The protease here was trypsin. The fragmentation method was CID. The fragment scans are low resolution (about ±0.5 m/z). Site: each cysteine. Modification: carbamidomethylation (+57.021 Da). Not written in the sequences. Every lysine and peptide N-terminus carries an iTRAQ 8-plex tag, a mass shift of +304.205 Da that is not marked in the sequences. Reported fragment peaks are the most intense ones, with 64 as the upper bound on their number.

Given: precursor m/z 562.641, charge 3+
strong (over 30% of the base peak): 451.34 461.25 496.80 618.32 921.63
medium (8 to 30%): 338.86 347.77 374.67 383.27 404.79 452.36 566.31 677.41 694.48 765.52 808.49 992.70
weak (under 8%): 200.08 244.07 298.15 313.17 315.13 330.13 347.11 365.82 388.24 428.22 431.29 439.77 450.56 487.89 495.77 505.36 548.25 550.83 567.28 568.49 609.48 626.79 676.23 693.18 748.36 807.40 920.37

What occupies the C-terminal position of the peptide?
K, lysine.

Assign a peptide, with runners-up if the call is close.
ENEMLAQDK [very strong]

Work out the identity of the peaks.
451.34,y1 +K
566.31,y2 +D
694.48,y3 +Q
347.77,y3(2+)
765.52,y4 +A
383.27,y4(2+)
439.77,y5(2+) +L
505.36,y6(2+) +M
548.25,b2 +EN
677.41,b3 +E
808.49,b4 +M
404.79,b4(2+)
921.63,b5 +L
461.25,b5(2+)
496.80,b6(2+) +A
618.32,b8(2+) +QD
609.48,b8-H2O(2+)
992.70,b6 or y6-NH3
452.36,y1 isotope
567.28,y2 isotope